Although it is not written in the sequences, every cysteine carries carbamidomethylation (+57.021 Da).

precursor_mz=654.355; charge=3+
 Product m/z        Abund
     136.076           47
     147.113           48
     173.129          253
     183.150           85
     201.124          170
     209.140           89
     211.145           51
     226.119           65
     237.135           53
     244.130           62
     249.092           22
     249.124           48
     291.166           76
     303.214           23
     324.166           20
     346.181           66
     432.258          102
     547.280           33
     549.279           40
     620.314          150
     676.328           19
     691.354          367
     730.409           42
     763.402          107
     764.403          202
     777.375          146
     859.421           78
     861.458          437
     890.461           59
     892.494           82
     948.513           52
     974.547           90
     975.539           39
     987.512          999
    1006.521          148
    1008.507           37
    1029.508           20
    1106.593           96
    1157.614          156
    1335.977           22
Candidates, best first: {"HVSPAGAAIGIPLTEDERK": "near certain"}
Modifications: none | Monoisotopic mass: 1960.0378 Da | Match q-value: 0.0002 | From protein: MGS-like domain-containing protein (BJF96_g4752, A0A2J8CVR0) | Precursor neutral mass: 1960.043 Da
Matched peaks:
- y1, 147.113
- IP-CO internal, 183.150
- a2, 209.140
- IP internal, 211.145
- PAG internal, 226.119
- b2, 237.135
- y2, 303.214
- b3, 324.166
- b8²⁺, 346.181
- y3, 432.258
- y4, 547.280
- b6, 549.279
- b7, 620.314
- y5, 676.328
- b8, 691.354
- y6, 777.375
- b10, 861.458
- y7, 890.461
- b11, 974.547
- y8, 987.512
- y10, 1157.614

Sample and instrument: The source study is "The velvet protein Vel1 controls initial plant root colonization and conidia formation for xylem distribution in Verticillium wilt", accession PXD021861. The sample under study is from Verticillium dahliae JR2. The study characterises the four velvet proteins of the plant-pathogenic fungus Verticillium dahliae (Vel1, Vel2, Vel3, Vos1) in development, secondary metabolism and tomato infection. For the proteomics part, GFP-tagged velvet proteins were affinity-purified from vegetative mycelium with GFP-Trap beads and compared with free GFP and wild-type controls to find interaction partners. Sample details: strain: JR2; material: mycelium; medium: potato dextrose medium; time: 72 h growth; extract: GFP-Trap affinity pull-down. Digestion: trypsin. Spectra were acquired on Q Exactive HF. Where isotope peaks gave a fragment's charge, it was converted to its singly charged m/z.